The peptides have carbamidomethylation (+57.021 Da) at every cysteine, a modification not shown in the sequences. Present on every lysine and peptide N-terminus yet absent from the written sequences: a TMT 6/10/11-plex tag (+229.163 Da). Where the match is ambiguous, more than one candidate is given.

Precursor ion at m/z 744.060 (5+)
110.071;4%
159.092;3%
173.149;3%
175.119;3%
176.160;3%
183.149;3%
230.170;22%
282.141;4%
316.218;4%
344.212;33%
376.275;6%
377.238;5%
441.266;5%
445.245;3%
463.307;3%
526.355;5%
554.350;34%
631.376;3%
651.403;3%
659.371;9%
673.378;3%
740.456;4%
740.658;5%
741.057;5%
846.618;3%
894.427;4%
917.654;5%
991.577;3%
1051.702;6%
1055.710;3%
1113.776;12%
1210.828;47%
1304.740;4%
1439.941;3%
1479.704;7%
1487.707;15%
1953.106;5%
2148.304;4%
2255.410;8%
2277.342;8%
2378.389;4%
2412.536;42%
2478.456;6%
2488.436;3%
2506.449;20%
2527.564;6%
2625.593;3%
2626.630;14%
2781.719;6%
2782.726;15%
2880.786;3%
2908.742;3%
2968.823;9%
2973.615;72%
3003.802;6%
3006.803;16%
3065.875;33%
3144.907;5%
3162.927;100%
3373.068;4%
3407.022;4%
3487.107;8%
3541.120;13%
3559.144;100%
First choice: NPLPPSVGVVDKKEETQPPVALKK
Estimated probability: 0.99
Also possible: none in contention
Calculated monoisotopic mass: 3715.2626 Da
Share of listed intensity explained: 59%
Protein: SERPINE1 mRNA-binding protein 1 (SERBP1, Q8NC51)
Species: Homo sapiens
Order not fixed by the main ion series: S6-V7, K12-E14, P19-V20, L22-K23
Annotated peaks:
- intact tag, 230.170
- a1, 316.218
- b1, 344.212
- y1, 376.275
- b2, 441.266
- a3, 526.355
- b3, 554.350
- b4, 651.403
- precursor-H2O^5, 740.456
- precursor-NH3^5, 740.658
- y3, 846.618
- y4, 917.654
- b8, 991.577
- y6, 1113.776
- y7, 1210.828
- b11, 1304.740
- y9, 1439.941
- b14, 2148.304
- b15, 2277.342
- b16, 2378.389
- y13, 2412.536
- a17, 2478.456
- b17-H2O, 2488.436
- b17, 2506.449
- y14, 2527.564
- y15, 2626.630
- y17, 2782.726
- y19, 2968.823
- y20, 3065.875
- y21-H2O, 3144.907
- y21, 3162.927
- y23, 3373.068

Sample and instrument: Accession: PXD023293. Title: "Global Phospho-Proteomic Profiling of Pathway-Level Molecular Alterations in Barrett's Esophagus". The biological source of the sample is Homo sapiens. The sample: material: esophageal biopsy; multiplexed: Barrett's esophagus, paired adjacent normal and non-Barrett's control biopsies. Proteins were digested with trypsin. Data acquired on Q Exactive HF-X. Fragments with a clear isotope pattern were recalculated as singly charged ions.